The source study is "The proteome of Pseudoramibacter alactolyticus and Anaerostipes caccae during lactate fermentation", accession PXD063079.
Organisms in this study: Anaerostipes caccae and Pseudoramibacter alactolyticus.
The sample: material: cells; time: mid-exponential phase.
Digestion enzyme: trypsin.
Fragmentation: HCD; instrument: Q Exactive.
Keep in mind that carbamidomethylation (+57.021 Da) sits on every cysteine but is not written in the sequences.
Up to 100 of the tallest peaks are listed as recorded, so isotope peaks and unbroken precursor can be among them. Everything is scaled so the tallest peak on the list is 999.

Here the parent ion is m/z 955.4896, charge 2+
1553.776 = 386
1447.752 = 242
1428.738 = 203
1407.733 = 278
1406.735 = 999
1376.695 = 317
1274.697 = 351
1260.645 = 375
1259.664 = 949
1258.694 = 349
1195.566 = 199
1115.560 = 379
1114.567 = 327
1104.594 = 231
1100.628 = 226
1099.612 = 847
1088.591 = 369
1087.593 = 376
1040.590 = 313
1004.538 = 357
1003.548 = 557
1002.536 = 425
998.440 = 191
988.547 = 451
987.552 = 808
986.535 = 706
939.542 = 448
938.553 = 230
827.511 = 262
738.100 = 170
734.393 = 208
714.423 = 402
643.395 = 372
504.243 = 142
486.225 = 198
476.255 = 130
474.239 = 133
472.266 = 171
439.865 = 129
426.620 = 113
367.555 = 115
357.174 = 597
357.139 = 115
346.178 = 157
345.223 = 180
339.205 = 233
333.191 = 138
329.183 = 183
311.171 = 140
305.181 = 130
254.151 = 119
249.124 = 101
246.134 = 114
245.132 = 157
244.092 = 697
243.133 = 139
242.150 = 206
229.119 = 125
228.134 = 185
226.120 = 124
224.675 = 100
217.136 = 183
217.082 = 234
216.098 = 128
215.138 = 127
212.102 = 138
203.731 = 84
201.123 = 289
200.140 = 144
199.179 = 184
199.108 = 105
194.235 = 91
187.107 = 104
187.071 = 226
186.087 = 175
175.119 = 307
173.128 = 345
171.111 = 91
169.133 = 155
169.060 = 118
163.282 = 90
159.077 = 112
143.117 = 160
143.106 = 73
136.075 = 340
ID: DAGLFFCGSQIAGLQGIR (very likely)
Chemical formula: C84H132N24O25S
Monoisotopic mass: 1908.9516 Da
Bonds covered: 11 of 17
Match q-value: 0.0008
Organism: Pseudoramibacter alactolyticus
Order not shown by the fragments: D1-A2, G8-Q10, G13-Q15, G16-I17
Explained peaks: 1406.735 y13; 1259.664 y12; 1099.612 y11; 244.092 b3; 357.174 b4; 714.423 y7; 1553.776 y14; 643.395 y6; 175.119 y1; 1407.733 y13 M+1; 827.511 y8; 938.553 y9-NH3; 187.071 b2; 242.150 internal-AGL; 486.225 b5-H2O; 329.183 a4; 345.223 y3; 504.243 b5; 216.098 a3; 169.060 b2-H2O; 159.077 a2